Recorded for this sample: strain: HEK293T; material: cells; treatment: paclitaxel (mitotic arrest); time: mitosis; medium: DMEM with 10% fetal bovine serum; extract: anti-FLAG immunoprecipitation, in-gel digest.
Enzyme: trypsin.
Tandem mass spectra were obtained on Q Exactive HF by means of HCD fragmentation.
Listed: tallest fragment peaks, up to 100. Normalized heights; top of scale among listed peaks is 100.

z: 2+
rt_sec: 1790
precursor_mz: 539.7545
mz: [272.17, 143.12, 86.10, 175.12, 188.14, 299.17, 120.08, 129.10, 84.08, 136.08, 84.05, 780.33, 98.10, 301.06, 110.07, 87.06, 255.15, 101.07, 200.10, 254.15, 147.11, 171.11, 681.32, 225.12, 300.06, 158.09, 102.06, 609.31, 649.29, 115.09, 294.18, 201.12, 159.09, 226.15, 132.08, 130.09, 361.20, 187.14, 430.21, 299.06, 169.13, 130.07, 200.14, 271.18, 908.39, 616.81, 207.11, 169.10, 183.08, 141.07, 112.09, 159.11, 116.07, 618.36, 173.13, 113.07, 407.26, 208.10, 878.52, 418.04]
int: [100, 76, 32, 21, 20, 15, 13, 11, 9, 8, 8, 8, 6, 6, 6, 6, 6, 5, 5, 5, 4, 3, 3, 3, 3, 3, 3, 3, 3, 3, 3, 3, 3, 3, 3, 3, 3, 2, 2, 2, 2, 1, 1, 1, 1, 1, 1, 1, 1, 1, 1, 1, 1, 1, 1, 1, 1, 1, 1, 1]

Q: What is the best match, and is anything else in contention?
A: [+57.0215]-LQMFDDPR
Probability correct: 90%
Competing matches: none found

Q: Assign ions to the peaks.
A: 272.17 -> y2; 143.12 -> a1; 86.10 -> immonium L/I; 175.12 -> y1; 299.17 -> b2; 120.08 -> immonium F; 84.05 -> immonium Q-NH3; 780.33 -> y6; 255.15 -> y2-NH3; 101.07 -> immonium Q; 171.11 -> b1; 158.09 -> y1-NH3; 649.29 -> y5; 430.21 -> b3; 271.18 -> a2; 908.39 -> y7; 112.09 -> immonium R-NH3